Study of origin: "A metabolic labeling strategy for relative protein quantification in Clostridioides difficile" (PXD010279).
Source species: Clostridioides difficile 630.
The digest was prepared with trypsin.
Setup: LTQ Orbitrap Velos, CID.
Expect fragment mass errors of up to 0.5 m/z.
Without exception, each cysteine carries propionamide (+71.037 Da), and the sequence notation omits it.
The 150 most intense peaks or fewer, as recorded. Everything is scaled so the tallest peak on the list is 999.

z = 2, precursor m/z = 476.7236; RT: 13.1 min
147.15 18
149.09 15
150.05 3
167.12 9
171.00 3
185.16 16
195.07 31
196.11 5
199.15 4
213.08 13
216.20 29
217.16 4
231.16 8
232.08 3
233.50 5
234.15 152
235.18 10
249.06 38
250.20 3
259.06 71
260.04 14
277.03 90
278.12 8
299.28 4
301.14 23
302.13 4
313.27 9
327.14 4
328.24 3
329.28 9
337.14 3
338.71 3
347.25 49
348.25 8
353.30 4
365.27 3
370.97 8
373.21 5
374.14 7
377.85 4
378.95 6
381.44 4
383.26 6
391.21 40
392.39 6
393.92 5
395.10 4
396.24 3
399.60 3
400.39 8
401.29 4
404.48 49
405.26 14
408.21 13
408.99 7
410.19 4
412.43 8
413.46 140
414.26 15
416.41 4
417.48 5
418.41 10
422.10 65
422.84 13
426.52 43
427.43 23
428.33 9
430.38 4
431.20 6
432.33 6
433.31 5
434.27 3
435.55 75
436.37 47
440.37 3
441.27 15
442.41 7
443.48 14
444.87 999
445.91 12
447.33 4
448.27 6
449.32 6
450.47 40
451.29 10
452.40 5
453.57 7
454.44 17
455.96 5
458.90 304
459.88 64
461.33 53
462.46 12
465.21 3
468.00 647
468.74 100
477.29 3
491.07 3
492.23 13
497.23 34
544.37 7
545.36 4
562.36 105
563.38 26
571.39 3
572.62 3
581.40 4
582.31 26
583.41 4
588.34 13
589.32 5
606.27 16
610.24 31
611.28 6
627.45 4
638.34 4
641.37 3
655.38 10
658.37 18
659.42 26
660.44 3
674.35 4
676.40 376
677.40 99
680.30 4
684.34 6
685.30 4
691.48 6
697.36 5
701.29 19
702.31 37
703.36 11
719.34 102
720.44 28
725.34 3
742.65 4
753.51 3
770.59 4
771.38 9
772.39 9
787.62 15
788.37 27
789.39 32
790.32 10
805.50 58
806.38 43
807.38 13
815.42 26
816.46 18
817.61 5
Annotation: y2 = 234.15 | y3 = 347.25 | y4 = 461.33 | y5 = 562.36 | y6 = 676.40 | y7 = 805.50 | b2 = 277.03 | b3 = 391.21 | b6 = 719.34 | b7 = 806.38 | y2-H2O = 216.20 | y6-NH3 = 659.42 | b2-H2O = 259.06 | b6-NH3 = 702.31 | b7-NH3 = 789.39 | a2 = 249.06 | precursor-H2O++ = 468.00 | b3 13C = 392.39 | y4 13C = 462.46 | y5 13C = 563.38 | y6-NH3 13C = 660.44 | y6 13C = 677.40 | b6-NH3 13C = 703.36 | b6 13C = 720.44 | b7-NH3 13C = 790.32 | b7 13C = 807.38
First choice: M(ox)ENTNLSK [0.99]
Modified residues: oxidation on M1
Elemental formula: C37H65N11O16S
Theoretical neutral mass: 951.4331 Da
Intensity explained: 43%
Backbone bonds with an ion: 7 of 7
Source protein: Valine--tRNA ligase (valS, Q180A1)
Precursor neutral mass: 951.433 Da